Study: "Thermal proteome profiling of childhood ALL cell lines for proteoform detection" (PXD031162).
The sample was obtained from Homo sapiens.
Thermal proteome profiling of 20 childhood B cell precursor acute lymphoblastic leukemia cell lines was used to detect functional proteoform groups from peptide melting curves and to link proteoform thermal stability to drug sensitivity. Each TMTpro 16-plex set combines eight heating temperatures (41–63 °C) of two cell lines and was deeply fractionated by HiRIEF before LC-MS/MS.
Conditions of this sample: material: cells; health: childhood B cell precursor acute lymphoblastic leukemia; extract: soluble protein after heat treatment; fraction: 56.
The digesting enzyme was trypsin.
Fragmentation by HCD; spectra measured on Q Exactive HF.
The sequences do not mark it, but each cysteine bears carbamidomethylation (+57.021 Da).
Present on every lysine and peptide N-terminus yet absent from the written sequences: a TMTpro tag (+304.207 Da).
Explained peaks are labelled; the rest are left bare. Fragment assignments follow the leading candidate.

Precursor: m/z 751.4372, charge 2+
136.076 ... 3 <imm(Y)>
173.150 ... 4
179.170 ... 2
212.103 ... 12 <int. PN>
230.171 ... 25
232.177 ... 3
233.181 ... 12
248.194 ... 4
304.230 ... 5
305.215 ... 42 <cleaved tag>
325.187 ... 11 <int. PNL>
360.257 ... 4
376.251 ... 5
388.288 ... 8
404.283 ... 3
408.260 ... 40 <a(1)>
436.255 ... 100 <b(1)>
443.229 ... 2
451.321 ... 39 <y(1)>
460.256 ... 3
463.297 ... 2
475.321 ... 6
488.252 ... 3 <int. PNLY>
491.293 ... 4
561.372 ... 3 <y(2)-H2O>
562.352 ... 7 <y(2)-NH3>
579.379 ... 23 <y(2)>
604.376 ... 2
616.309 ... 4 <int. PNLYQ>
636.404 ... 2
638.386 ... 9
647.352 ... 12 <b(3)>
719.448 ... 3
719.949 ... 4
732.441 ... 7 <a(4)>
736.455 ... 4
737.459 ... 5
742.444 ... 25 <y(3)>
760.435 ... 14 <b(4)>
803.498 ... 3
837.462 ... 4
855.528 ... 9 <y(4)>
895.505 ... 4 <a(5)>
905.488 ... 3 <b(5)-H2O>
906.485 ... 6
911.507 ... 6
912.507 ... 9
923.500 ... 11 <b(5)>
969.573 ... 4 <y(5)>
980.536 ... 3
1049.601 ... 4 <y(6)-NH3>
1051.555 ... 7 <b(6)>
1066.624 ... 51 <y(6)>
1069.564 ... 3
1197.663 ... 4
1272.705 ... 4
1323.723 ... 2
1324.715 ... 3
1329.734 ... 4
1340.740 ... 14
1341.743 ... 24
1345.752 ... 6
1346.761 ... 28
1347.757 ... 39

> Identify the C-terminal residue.
Lysine, symbol K.

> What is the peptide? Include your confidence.
MPNLYQK
Confidence: 99%

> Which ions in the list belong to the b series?
b1, b3, b4, b5 and b6.